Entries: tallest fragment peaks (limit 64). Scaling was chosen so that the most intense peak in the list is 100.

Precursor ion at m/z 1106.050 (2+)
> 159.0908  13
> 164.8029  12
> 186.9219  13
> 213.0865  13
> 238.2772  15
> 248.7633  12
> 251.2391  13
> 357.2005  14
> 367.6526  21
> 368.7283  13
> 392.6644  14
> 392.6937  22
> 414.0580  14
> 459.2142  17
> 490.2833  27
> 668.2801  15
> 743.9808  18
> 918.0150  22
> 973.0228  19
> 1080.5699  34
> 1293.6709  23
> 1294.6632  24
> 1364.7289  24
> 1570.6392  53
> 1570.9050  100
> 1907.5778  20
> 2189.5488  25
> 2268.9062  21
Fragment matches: 1080.5699 (y8), 490.2833 (y4), 1294.6632 (y10 iso1), 1364.7289 (y11), 1293.6709 (y10), 459.2142 (b4), 159.0908 (imm W)
Assignment: LDTETTWANVLQWYTIEK (prob. 90%)
Calculated mass: 2210.0895 Da | Matched intensity: 25% | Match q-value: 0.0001 | Measured neutral mass: 2210.085 Da

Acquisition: The sample comes from Schistosoma mansoni. Recorded for this sample: material: esophageal fragment of adult worm; time: adult, 45 days after mouse infection. Proteolysis: trypsin. The instrument used was Q Exactive HF.